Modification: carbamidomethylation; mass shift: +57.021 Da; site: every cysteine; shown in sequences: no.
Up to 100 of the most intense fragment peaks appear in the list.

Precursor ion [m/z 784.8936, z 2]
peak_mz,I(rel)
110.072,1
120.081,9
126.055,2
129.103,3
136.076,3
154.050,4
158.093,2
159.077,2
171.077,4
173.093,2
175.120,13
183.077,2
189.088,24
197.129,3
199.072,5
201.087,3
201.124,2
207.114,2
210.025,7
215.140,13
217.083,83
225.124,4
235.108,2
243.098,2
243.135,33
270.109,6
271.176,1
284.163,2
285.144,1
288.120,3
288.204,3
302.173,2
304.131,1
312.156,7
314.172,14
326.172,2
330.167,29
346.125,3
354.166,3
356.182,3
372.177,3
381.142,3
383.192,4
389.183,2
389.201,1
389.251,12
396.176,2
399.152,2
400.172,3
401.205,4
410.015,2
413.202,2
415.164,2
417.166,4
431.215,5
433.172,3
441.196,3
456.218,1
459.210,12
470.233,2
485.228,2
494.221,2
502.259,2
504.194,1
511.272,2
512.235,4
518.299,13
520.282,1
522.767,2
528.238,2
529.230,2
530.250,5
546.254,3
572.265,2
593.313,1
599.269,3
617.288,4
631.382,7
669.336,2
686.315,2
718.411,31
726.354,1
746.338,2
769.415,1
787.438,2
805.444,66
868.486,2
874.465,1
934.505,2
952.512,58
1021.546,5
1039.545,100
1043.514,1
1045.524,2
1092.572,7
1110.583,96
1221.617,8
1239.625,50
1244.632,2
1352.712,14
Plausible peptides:
* SELEASFSSIETLR: 0.99
Precursor error: -0.2 ppm
Bonds covered: 12 of 13
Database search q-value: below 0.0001
Protein: Manganese/iron superoxide dismutase C-terminal domain-containing protein (FUG_LOCUS426011, A0A2H3HBB1)
Taxon: Gibberella zeae
Neutral mass: 1567.773 Da
Residues the ladder does not order: S1-E2
Assignments: immonium F = 120.081; y1-NH3 = 158.093; int(AS) = 159.077; int(EA-CO) = 173.093; y1 = 175.120; int(EA-H2O) = 183.077; a2 = 189.088; int(TL-H2O) = 197.129; b2-H2O = 199.072; int(EA) = 201.087; int(SI) = 201.124; int(SF-CO) = 207.114; int(TL) = 215.140; b2 = 217.083; int(EL-H2O) = 225.124; int(SF) = 235.108; int(EL) = 243.135; int(EAS-H2O) = 270.109; y2-NH3 = 271.176; int(EAS) = 288.120; y2 = 288.204; a3 = 302.173; b3-H2O = 312.156; int(LEA) = 314.172; b3 = 330.167; int(ELE-H2O) = 354.166; int(ELE) = 372.177; y3 = 389.251; int(LEAS) = 401.205; a4 = 431.215; b4-H2O = 441.196; b4 = 459.210; y9-H2O 2+ = 511.272; b5-H2O = 512.235; y4 = 518.299; b5 = 530.250; b6-H2O = 599.269; y5 = 631.382; y6 = 718.411; b7-H2O = 746.338; y7-H2O = 787.438; y7 = 805.444; y8-H2O = 934.505; y8 = 952.512; y9 = 1039.545; y10-H2O = 1092.572; y10 = 1110.583; y11-H2O = 1221.617; y11 = 1239.625; y12 = 1352.712

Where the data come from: The sample analysed here came from Fusarium graminearum. Recorded for this sample: extract: stress granule-enriched fraction. Protease for the digest: trypsin. MS/MS acquired on Q Exactive.